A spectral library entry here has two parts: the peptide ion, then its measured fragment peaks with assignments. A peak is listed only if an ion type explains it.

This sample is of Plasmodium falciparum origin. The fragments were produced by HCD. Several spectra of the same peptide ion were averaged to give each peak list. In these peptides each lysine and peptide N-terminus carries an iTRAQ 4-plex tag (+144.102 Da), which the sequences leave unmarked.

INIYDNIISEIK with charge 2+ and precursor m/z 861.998
-----
[291.215, 100] y1
[620.376, 65] y4
[404.300, 64] y2
[372.237, 50] b2
[485.322, 49] b3
[145.109, 43] whole tag
[457.326, 40] a3
[136.076, 37] Y immonium
[733.461, 29] y5
[877.455, 24] b6
[960.588, 16] y7
[258.194, 15] b1
[533.342, 15] y3
[990.541, 14] b7
[648.386, 14] b4
[228.135, 12] NI internal
[230.198, 11] a1
[1238.678, 11] y9
[853.491, 10] precursor-17^2
[200.140, 9] NI-28 internal
[1075.616, 9] y8
[515.333, 9] y3-18
[506.227, 8] NIYD internal
[230.078, 7] DN internal
[393.142, 7] YDN internal
[846.544, 6] y6
[343.162, 6] DNI internal
[183.113, 5] IS-18 internal
[849.451, 5] a6
[201.124, 5] IS internal
[602.366, 5] y4-18
[274.189, 4] y1-17
[341.219, 4] NII internal
-----
Chance of being right: 0.99

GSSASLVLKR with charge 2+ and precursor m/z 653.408
-----
[644.900, 100] precursor-17^2
[175.119, 91] y1
[859.586, 57] y6
[644.403, 54] precursor-18^2
[1104.686, 51] y9
[534.264, 39] b5
[647.346, 34] b6
[447.233, 29] b4
[1017.657, 28] y8
[659.470, 28] y4
[629.338, 26] b6-18
[145.108, 23] whole tag
[516.252, 21] b5-18
[746.419, 19] b7
[429.221, 18] b4-18
[772.554, 16] y5
[930.622, 16] y7
[560.402, 15] y3
[202.130, 15] b1
-----
Chance of being right: 0.99